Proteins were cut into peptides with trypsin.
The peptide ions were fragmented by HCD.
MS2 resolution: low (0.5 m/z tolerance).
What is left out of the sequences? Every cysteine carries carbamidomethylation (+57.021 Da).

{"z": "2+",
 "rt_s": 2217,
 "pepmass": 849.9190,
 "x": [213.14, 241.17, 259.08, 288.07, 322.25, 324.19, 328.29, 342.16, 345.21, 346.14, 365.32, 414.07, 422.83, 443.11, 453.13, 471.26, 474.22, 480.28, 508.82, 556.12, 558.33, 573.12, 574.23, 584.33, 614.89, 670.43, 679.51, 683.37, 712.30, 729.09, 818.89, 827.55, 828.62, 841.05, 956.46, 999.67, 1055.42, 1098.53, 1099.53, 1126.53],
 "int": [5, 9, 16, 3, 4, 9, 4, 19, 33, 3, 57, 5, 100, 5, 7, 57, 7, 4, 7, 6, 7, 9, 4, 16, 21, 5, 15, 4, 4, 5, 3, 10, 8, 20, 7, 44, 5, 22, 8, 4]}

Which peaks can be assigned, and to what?
m/z 422.83: y7^2+
m/z 471.26: b4
m/z 345.21: y3
m/z 1098.53: y10-NH3 or a10
m/z 614.89: y11^2+
m/z 841.05: precursor-H2O^2+
m/z 342.16: b3
m/z 584.33: b5
m/z 679.51: y12^2+
m/z 827.55: y7-NH3 or a8
m/z 324.19: b3-H2O
m/z 573.12: y5
m/z 453.13: b4-H2O
m/z 508.82: y9^2+
m/z 558.33: y10^2+
m/z 474.22: y4
m/z 443.11: a4
m/z 213.14: b2
m/z 328.29: y3-NH3
m/z 1126.53: b10
m/z 574.23: y5 13C
m/z 683.37: b6
m/z 480.28: y8^2+
m/z 288.07: y2

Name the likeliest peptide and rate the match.
  (-17.03)-QTEEIVGDDRVEGLR: almost certain

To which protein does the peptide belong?
Nitrite reductase [NAD(P)H] (nasD, P42435), residues 209 to 223.

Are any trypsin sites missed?
Yes; the enzyme missed 1, after R10.

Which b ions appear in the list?
b2, b3, b4, b5, b6 and b10.

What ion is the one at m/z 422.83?
That's y7^2+ at m/z 422.83, in other words the last 7 residues (DRVEGLR), charge 2+.